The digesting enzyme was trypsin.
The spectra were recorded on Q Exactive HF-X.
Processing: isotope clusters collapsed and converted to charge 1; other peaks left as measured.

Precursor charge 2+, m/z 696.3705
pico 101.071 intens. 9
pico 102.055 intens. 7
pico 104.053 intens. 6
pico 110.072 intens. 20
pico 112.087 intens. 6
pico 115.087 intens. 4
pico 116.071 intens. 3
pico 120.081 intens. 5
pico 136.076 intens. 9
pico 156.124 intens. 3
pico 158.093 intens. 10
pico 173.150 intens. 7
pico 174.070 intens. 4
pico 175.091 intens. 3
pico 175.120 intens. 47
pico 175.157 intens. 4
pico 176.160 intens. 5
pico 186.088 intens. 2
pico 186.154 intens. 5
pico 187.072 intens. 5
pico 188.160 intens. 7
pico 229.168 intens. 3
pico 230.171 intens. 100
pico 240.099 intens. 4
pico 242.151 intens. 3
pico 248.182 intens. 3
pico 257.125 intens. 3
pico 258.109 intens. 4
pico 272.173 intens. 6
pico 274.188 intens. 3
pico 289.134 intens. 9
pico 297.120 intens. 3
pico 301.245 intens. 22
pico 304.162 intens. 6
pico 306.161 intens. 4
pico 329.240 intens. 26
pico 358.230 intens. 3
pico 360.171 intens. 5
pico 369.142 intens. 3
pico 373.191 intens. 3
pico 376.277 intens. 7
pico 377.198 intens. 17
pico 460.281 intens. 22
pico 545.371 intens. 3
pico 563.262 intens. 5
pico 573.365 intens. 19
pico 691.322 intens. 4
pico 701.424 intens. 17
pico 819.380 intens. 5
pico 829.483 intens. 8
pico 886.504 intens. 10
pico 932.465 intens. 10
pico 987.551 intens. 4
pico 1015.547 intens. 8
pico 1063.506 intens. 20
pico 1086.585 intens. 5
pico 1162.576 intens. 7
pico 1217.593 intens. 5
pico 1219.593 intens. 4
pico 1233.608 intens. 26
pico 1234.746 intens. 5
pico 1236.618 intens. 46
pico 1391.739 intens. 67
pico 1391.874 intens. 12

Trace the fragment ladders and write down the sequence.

The precursor has m/z 696.3705 and charge 2+, which gives a neutral mass of 1390.726 Da.

Reading the y ions from the C-terminus, with water plus a proton (19.018) as the start:
y1 175.120: +156.102 = R
y2 306.161: +131.041 = M
y3 377.198: +71.037 = A
y 563.262: +186.064 = tentatively W, or A + D, or E + G, order unknown
y 691.322: +128.060 = Q
y 819.380: +128.058 = Q
y 932.465: +113.085 = L/I
y 1063.506: +131.041 = M
Final y -> MH+: 328.23 = V with the terminal +229.16

b series, read from the N-terminus, starting from a proton (1.007):
b1 329.240: +328.233 = V with the terminal +229.16
b2 460.281: +131.041 = M
b3 573.365: +113.084 = L/I
b4 701.424: +128.059 = Q
b5 829.483: +128.059 = Q
b6 886.504: +57.021 = G
b7 1015.547: +129.043 = E
b8 1086.585: +71.038 = A
Subtract the last b ion from the whole peptide (MH+, less water): 287.14 = tentatively M + R, or T + W, order unknown

The peptide [TMT6plex]-VMLQQGEAMR is the match, with a theoretical mass of 1390.726 Da. The mass differences alone cannot distinguish L from I.

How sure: high, 99%
Peak labels: y1 +R at 175.120; y2 +M at 306.161; y3 +A at 377.198; y5 +GE at 563.262; y6 +Q at 691.322; y7 +Q at 819.380; y8 +L at 932.465; y9 +M at 1063.506; b1 +[TMT6plex]-V at 329.240; b2 +M at 460.281; b3 +L at 573.365; b4 +Q at 701.424; b5 +Q at 829.483; b6 +G at 886.504; b7 +E at 1015.547; b8 +A at 1086.585; y1-NH3 at 158.093; y2-NH3 at 289.134; y3-NH3 at 360.171; a1 at 301.245; a3 at 545.371; a7 at 987.551; p at 1391.739; int. GEA-H2O at 240.099; int. GEA at 258.109; int. MLQ at 373.191; immonium Q at 101.071; immonium E at 102.055; immonium M at 104.053; immonium R-NH3 at 112.087; cleaved tag at 230.171